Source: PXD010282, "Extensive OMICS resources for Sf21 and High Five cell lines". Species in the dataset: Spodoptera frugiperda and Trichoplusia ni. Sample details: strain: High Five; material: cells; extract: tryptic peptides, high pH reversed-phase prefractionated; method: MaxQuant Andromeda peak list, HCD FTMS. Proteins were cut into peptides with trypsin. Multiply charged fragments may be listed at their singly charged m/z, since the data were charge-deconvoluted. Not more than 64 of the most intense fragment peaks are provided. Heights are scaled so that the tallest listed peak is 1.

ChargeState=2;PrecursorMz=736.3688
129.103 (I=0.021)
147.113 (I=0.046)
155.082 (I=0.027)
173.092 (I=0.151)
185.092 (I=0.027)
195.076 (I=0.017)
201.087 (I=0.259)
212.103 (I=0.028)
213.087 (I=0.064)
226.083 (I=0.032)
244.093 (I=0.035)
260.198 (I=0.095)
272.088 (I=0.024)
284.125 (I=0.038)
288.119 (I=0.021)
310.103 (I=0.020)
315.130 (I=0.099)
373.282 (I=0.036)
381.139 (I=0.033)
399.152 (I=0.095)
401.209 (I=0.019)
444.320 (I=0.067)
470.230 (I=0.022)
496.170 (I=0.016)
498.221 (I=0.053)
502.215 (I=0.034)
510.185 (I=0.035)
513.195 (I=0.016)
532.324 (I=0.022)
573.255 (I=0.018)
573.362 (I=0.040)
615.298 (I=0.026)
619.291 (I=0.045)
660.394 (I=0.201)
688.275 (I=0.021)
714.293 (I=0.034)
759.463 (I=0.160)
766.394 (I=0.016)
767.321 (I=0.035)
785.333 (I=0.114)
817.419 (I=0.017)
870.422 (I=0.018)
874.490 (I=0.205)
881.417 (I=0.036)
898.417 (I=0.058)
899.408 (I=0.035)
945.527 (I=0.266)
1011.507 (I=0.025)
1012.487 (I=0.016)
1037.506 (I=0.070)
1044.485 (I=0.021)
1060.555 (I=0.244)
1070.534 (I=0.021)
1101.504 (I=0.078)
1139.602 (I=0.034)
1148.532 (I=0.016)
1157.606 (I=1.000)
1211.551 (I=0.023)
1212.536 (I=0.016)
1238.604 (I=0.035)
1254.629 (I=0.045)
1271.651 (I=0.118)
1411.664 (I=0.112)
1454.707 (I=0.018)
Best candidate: AENPDADVSEAILK
Confidence: near certain
Elemental formula: C62H102N16O25 | Error: +1.9 ppm | Matched intensity: 75% | Cleavages seen: 12 of 13 | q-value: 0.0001 | Protein's organism: Trichoplusia ni | Observed mass: 1470.723 Da
Peak labels:
129.103 y(1)-H2O
147.113 y(1)
173.092 a(2)
185.092 PD-CO internal
201.087 b(2)
212.103 NP internal
213.087 PD internal
226.083 EN-H2O internal
244.093 EN internal
260.198 y(2)
284.125 PDA internal
288.119 SEA internal
315.130 b(3)
373.282 y(3)
399.152 PDAD internal
444.320 y(4)
498.221 PDADV internal
510.185 b(5)-NH3
573.362 y(5)
660.394 y(6)
759.463 y(7)
874.490 y(8)
945.527 y(9)
1060.555 y(10)
1139.602 y(11)-H2O
1157.606 y(11)
1212.536 b(12)
1254.629 y(12)-NH3
1271.651 y(12)